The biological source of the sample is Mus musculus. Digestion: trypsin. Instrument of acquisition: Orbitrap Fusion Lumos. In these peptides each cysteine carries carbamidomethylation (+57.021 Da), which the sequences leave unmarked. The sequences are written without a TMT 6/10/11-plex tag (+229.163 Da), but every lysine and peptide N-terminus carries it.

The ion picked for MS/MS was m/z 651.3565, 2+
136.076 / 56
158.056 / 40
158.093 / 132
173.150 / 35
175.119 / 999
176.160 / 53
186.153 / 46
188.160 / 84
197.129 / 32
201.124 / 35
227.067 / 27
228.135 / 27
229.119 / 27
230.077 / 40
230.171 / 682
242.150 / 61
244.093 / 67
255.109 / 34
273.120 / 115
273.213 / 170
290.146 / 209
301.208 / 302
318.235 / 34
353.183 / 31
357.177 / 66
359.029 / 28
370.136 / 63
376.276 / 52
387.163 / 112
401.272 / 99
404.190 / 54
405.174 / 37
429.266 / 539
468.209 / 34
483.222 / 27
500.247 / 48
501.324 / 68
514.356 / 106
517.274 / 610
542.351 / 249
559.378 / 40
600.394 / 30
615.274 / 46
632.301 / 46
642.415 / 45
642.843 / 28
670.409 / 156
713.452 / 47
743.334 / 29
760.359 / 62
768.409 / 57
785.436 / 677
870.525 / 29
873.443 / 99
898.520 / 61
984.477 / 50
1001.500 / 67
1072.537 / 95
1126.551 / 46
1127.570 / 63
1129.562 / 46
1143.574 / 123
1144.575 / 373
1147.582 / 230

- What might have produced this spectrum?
  AQLQDLNDR
Match confidence: secure

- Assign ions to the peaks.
  158.093 y1-NH3
175.119 y1
201.124 int. DL-CO
228.135 int. LN
229.119 int. DL
230.077 int. ND
230.171 whole tag
242.150 int. QL
244.093 int. QD
273.120 y2-NH3
273.213 a1
290.146 y2
301.208 b1
357.177 int. LQD
387.163 y3-NH3
401.272 a2
404.190 y3
429.266 b2
500.247 y4-NH3
514.356 a3
517.274 y4
542.351 b3
615.274 y5-NH3
632.301 y5
642.415 a4
642.843 precursor-NH3++
670.409 b4
743.334 y6-NH3
760.359 y6
768.409 b5-NH3
785.436 b5
870.525 a6
873.443 y7
898.520 b6
984.477 y8-NH3
1001.500 y8

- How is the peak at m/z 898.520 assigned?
  m/z 898.520 = b6; the first 6 residues (AQLQDL), charge 1+.

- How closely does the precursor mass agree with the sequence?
  By calculation the m/z is 651.3542, which means an error of +3.6 ppm.

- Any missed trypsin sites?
  None were missed.